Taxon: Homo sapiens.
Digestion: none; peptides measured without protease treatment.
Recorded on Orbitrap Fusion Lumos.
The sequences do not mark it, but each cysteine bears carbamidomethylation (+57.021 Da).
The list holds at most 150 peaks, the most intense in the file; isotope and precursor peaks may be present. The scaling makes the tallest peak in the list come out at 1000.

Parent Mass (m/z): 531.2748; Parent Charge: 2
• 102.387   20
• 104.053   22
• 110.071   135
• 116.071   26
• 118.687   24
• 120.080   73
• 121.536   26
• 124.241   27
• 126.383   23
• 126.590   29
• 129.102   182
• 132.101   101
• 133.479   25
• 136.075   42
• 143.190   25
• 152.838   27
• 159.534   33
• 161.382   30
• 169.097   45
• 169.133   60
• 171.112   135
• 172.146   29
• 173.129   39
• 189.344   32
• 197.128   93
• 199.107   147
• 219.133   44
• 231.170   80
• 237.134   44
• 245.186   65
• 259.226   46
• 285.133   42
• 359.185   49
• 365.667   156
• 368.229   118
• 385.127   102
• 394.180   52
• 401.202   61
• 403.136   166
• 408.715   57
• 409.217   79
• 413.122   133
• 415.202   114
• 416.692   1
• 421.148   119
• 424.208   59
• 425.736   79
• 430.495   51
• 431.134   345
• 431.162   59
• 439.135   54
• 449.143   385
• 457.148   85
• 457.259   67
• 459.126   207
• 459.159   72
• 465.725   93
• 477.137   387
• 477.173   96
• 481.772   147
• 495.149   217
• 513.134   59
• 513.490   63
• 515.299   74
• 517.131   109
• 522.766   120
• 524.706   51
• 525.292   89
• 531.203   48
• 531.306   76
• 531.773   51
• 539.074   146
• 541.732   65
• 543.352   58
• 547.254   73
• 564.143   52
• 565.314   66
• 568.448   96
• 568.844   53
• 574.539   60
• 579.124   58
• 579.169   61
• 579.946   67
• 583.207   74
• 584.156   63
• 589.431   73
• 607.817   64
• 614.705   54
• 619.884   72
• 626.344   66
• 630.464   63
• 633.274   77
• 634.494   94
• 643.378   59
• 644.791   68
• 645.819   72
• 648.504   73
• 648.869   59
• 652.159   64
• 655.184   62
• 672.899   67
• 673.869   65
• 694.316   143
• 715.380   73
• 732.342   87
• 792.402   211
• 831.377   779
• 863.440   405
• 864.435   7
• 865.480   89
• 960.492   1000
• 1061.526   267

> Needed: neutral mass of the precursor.
Evaluating 2 × (m/z − 1.00728) gives 1060.535 Da.

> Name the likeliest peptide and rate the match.
TPANYFHVL
Match confidence: confident, 99%

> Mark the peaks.
110.071 is immonium H, 120.080 is immonium F, 132.101 is y1, 136.075 is immonium Y, 171.112 is a2, 199.107 is b2, 231.170 is y2, 368.229 is y3, 465.725 is b8^2, 515.299 is y4, 522.766 is p-NH3^2, 547.254 is b5, 694.316 is b6, 792.402 is y6, 831.377 is b7, 863.440 is y7, 960.492 is y8

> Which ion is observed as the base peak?
The signal at m/z 960.492 is annotated y8: the last 8 residues (PANYFHVL), charge 1+.

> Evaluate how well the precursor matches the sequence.
Calc. m/z 531.2744, error +0.8 ppm.

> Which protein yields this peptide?
2-oxoglutarate dehydrogenase-like, mitochondrial (OGDHL, Q9ULD0), residues 820 to 828.

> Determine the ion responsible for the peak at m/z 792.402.
m/z 792.402, ion y6, the last 6 residues (NYFHVL), charge 1+.